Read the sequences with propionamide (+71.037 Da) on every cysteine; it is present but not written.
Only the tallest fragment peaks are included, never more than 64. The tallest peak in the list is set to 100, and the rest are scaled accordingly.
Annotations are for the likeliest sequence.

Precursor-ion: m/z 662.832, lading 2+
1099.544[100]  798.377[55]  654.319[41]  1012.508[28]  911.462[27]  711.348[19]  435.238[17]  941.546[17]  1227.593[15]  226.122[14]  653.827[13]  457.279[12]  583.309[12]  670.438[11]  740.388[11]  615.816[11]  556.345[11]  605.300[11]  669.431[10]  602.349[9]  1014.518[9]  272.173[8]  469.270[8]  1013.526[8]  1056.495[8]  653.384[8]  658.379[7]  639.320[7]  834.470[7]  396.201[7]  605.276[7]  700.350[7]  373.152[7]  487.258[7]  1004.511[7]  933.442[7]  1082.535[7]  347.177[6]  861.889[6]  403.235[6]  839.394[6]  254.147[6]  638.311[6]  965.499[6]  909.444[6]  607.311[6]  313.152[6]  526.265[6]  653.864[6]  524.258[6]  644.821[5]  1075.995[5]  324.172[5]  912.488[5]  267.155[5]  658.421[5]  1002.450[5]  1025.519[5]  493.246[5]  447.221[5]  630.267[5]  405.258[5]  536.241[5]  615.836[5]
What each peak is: b2 226.122; y2 272.173; b3 313.152; y5-18^2 347.177; y3 435.238; y7-18^2 447.221; y10-18^2 605.300; prec-18^2 653.827; prec-17^2 654.319; y5 711.348; y6 798.377; y7 911.462; y8 1012.508; y9-17 1082.535; y9 1099.544; y10 1227.593
Best hit: PQSTLSEFYPR
Certainty: 99%
Calculated mass: 1323.6459 Da | Cleavages seen: 8 of 10 | Protein: V-type proton ATPase subunit B, brain isoform (ATP6V1B2, P21281) | Residues the ladder does not order: E7-F8, P10-R11

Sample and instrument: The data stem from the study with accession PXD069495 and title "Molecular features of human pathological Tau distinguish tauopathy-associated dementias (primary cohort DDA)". Sample origin: Homo sapiens. Protein digestion was performed with trypsin. MS instrument: timsTOF Pro.